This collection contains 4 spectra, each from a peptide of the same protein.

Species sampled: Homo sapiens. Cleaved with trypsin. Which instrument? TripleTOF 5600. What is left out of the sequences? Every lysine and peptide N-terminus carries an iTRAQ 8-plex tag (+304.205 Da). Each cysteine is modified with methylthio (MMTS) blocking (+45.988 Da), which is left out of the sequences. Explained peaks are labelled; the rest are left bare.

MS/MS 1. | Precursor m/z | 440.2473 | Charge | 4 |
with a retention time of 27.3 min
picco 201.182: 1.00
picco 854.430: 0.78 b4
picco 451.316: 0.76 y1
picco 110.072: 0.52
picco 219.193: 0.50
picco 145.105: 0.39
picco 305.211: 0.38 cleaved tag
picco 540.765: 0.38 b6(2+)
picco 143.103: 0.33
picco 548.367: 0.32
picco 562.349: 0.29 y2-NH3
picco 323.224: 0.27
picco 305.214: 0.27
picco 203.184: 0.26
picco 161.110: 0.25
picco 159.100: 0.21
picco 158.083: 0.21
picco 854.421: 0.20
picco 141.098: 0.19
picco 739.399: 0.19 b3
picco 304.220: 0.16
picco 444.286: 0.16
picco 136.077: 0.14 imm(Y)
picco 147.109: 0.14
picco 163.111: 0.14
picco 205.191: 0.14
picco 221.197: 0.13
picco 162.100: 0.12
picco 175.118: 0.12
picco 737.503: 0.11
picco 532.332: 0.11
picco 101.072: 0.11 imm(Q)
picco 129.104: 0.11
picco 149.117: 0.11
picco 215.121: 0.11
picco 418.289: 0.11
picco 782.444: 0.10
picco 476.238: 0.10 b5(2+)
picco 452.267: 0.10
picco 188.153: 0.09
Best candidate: RYDDPEVQK, probability 0.99

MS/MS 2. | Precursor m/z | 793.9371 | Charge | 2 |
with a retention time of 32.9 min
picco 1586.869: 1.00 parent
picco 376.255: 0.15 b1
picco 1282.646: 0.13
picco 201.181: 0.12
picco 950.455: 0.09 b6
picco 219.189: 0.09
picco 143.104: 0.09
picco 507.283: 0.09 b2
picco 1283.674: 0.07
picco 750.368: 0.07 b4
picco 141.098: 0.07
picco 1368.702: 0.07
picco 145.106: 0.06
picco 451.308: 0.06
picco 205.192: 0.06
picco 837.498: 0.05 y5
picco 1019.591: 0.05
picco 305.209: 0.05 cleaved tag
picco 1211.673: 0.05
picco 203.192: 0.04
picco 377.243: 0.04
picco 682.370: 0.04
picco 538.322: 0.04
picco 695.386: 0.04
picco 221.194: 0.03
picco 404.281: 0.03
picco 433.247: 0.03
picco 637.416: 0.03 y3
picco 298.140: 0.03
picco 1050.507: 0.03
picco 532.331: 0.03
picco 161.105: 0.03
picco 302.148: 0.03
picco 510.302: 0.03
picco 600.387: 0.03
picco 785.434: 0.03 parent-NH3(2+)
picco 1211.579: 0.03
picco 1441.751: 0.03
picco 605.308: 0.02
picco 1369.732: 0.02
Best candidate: AMQDAEVSK, probability 0.99

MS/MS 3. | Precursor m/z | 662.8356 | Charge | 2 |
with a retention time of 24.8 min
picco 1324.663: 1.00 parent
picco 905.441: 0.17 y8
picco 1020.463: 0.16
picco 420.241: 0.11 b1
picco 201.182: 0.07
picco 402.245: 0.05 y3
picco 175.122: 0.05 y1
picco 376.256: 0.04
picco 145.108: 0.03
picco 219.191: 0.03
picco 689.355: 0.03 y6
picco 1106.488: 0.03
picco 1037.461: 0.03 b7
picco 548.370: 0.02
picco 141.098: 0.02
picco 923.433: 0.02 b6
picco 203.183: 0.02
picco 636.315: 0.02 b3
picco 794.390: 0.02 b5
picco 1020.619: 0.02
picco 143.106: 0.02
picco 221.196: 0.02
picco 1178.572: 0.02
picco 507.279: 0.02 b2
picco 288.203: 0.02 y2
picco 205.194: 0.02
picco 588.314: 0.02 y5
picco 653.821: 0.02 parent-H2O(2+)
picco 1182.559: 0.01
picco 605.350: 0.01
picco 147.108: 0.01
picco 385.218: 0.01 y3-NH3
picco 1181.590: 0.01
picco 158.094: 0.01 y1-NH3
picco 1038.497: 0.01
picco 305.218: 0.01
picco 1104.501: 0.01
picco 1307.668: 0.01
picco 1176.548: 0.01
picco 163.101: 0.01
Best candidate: DSETGENIR, probability 0.99

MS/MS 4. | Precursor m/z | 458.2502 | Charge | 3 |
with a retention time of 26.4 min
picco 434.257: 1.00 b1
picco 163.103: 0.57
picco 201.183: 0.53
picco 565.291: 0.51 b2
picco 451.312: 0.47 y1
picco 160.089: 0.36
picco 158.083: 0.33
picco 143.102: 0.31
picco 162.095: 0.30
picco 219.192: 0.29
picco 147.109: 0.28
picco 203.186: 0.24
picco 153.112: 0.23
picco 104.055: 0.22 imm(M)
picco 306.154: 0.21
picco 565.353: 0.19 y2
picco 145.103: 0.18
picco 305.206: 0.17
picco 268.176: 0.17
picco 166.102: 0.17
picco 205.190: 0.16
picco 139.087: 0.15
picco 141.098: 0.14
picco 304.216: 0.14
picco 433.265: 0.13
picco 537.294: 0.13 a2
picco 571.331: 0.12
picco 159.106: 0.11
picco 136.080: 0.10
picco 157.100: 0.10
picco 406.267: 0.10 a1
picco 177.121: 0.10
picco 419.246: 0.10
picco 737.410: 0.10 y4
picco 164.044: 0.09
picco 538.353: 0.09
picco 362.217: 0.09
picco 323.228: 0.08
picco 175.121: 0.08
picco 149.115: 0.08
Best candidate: EMAGDNK, probability 0.99

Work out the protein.
Stress-70 protein, mitochondrial (HSPA9, P38646).

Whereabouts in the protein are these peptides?
RYDDPEVQK (127-135), AMQDAEVSK (369-377), EMAGDNK (492-498), DSETGENIR (626-634).

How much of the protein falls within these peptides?
The peptides include 34 of the 679 residues of the protein (5%).